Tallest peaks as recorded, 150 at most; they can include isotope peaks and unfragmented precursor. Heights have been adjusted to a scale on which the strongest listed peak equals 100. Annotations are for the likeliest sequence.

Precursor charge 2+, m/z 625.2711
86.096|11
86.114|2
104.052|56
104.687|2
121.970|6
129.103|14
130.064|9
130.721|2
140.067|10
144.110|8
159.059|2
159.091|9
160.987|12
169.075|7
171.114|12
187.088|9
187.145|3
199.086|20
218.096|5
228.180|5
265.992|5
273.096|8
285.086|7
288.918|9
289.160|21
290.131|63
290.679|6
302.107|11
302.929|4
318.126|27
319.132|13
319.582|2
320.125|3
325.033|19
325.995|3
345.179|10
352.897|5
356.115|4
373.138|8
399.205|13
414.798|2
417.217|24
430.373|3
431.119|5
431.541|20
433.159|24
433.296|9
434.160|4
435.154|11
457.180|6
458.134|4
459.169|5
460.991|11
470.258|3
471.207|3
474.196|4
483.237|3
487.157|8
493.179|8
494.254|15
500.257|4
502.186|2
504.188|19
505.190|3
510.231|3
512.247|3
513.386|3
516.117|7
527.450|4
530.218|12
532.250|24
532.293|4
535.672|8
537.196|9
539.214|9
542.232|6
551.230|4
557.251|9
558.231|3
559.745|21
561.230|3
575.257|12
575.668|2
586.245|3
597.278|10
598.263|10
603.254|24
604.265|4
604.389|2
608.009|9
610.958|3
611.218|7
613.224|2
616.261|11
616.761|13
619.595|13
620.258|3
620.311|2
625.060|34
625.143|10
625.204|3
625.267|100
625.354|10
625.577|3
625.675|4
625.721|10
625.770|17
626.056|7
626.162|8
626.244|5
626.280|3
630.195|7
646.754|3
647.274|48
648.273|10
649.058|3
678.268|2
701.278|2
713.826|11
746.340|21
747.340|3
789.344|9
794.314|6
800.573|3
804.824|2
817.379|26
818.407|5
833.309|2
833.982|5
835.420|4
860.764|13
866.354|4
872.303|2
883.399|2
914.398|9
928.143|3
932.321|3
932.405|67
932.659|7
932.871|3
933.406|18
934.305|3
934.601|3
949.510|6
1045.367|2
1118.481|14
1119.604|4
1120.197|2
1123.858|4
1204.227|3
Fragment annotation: 289.160 y3 +GGR, 417.217 y4 +Q, 532.250 y5 +D, 647.274 y6 +D, 746.340 y7 +V, 817.379 y8 +A, 932.405 y9 +D, 1118.481 y10 +W, 559.745 y10^2, 318.126 b2 +MW, 433.159 b3 +D, 504.188 b4 +A, 603.254 b5 +V, 833.309 b7 +DD, 914.398 y9-18, 551.230 y10-17^2, 290.131 a2, 616.261 precursor-18^2, 616.761 precursor-17^2, 625.267 precursor^2, 104.052 imm. M, 159.091 imm. W, 319.132 b2 M+1, 434.160 b3 M+1, 505.190 b4 M+1, 648.273 y6 M+1, 747.340 y7 M+1, 933.406 y9 M+1
Suggested sequence: MWDAVDDQGGR (90%)
Molecular formula: C51H76N16O19S | Error: +6.6 ppm | Bond coverage: 8 of 10 | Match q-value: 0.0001 | From protein: Nucleotide pyrophosphatase (HFX_1590, I3R4Y6) | Residues: 89-99 | Species: Haloferax mediterranei | Order not fixed by the main ion series: G9-R11

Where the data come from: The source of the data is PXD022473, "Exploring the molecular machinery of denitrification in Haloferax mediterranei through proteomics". The sample was sourced from Haloferax mediterranei ATCC 33500. Sample conditions: strain: R-4 (ATCC 33500); material: membrane fraction (detergent micelles); genotype: wild type; treatment: anaerobic with 50 mM nitrate (denitrifying); time: 6 days anaerobic incubation; medium: 20% salt water with 0.5% yeast extract; extract: Triton X-100 solubilised membrane proteins; method: reversed-phase peptide LC, positive ESI QTOF, Auto MS/MS. Proteolysis was carried out with trypsin. Fragmentation mode: CID.